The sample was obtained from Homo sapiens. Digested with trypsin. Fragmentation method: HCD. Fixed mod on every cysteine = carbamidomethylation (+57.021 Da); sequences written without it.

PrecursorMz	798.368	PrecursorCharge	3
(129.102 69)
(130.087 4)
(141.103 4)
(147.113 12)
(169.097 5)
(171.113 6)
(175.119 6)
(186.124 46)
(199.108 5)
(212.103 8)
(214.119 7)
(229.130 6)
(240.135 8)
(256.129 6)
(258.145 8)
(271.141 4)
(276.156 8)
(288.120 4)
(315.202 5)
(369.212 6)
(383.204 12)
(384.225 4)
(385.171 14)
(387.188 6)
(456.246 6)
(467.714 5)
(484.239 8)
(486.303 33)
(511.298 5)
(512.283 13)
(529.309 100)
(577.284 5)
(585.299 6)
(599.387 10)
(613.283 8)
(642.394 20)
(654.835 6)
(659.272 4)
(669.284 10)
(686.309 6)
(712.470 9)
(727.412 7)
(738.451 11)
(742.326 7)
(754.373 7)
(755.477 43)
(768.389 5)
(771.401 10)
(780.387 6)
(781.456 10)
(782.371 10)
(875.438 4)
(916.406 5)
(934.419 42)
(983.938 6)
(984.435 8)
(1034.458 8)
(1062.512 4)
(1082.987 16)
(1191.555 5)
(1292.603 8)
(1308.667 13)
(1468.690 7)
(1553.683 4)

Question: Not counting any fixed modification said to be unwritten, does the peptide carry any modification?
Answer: Yes. To report: carbamylation on the N-terminus.

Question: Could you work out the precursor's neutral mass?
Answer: Mass (neutral) 2392.082 Da, computed as (m/z − 1.00728) × 3.

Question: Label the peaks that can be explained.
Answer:
y1-H2O 129.102
y1-NH3 130.087
y1 147.113
b2-NH3 212.103
b4²⁺ 214.119
b2 229.130
int PTG 256.129
y2-H2O 258.145
y2 276.156
int TGE 288.120
int KPTG 384.225
int PTGE 385.171
y3-H2O 387.188
int TEKP 456.246
y8²⁺ 467.714
int EKPE 484.239
y5 577.284
int PTGEVE 613.283
int PEMTAE 659.272
y8-H2O 916.406
y8 934.419
y17²⁺ 983.938
y17²⁺ 13C 984.435
y18²⁺ 1034.458
y9 1062.512
y19²⁺ 1082.987
y10 1191.555
y11 1292.603

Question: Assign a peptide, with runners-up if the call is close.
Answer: [Carbamyl]-GKPTGEVEEMTEKPEMTAEEK 99%

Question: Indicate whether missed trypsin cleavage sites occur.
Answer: The peptide contains none.

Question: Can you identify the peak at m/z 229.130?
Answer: Ion b2 is the peak at m/z 229.130: the first 2 residues (GK), charge 1+.

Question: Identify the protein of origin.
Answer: Cilia- and flagella-associated protein 36 (CFAP36, Q96G28), residues 302 to 322.

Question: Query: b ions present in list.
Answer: b2 and b4.